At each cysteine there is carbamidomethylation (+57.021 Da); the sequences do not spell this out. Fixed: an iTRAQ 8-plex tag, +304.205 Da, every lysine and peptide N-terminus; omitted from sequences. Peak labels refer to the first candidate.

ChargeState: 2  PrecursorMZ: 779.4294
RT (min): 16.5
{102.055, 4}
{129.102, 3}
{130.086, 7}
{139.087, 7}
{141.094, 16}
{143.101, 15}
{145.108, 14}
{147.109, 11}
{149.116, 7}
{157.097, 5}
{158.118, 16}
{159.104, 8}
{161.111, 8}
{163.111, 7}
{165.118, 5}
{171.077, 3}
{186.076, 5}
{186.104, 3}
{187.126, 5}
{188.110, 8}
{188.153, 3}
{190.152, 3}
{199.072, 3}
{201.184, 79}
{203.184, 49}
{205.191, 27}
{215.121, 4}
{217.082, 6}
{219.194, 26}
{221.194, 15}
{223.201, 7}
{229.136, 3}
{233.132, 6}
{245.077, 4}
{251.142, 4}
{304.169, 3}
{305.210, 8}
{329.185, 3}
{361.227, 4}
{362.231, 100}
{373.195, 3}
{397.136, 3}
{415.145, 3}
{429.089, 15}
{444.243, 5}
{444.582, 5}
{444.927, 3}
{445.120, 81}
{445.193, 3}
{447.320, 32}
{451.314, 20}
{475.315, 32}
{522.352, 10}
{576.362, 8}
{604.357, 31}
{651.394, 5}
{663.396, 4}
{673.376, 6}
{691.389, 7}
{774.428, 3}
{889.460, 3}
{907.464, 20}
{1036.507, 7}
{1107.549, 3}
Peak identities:
451.314: y1
522.352: y2
651.394: y3
362.231: b1
475.315: b2
604.357: b3
691.389: b4
907.464: b6
1036.507: b7
1107.549: b8
673.376: b4-H2O
774.428: b5-H2O
889.460: b6-H2O
447.320: a2
576.362: a3
663.396: a4
102.055: immonium E
305.210: intact tag
Candidate peptides:
1) GIESTDEAK	firm
Molecular formula: C52[13C]14H112N16[15N]2O24 | Monoisotopic mass: 1556.8507 Da | Mass error: -4.2 ppm | Share of listed intensity explained: 36% | Bond coverage: 7 of 8 | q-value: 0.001 | From protein: Conserved oligomeric Golgi complex subunit 4 (Cog4, A6IZ72) | Position in protein: 533-541 | Order not shown by the fragments: T5-D6

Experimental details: Biological source: Rattus rattus. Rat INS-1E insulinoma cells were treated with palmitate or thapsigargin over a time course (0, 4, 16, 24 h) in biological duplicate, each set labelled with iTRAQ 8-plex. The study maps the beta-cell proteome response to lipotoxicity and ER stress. Conditions of this sample: material: INS-1E insulinoma cells; strain: INS-1E. Digestion enzyme: trypsin. Spectra from LTQ Orbitrap Velos, fragmentation method HCD.